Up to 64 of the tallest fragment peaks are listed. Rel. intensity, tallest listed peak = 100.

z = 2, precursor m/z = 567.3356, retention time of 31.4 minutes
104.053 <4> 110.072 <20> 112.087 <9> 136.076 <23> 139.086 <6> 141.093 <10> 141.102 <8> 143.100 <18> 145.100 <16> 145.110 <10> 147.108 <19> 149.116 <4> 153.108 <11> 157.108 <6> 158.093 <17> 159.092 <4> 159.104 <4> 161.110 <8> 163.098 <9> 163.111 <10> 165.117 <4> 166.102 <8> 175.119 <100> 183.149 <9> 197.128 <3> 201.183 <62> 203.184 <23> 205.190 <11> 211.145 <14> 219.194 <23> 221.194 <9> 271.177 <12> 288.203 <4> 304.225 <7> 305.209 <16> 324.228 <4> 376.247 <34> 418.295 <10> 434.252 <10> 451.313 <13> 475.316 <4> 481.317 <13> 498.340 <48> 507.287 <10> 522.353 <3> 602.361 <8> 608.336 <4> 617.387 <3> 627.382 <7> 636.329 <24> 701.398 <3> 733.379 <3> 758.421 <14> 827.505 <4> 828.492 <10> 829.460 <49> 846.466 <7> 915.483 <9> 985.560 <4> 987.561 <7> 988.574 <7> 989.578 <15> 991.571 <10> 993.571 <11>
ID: [iTRAQ8plex]-AMEPLLR (near certain)
Formula: C43[13C]7H88N13[15N]O13S | Theoretical neutral mass: 1132.6581 Da | Explained intensity: 38% | Bonds covered: 6 of 6 | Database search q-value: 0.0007 | Residues whose order the peaks leave open: none
Fragment annotation:
immonium M	104.05
immonium R-NH3	112.09
y1-H2O	157.11
y1-NH3	158.09
y1	175.12
y2-NH3	271.18
y2	288.20
tag ion	305.21
int. PLL	324.23
b1	376.25
y4-NH3	481.32
y4	498.34
b2	507.29
a3	608.34
y5	627.38
b3	636.33
b4	733.38
y6	758.42
b5	846.47

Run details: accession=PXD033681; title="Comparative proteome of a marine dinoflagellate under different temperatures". The specimen is from Prorocentrum donghaiense. Experimental condition: material: cells; medium: K medium in filtered seawater (30 psu); itraq mix: 19, 22, 25 and 28 °C, two biological replicates each. Proteolysis: trypsin. Fragmentation by HCD; spectra measured on Q Exactive.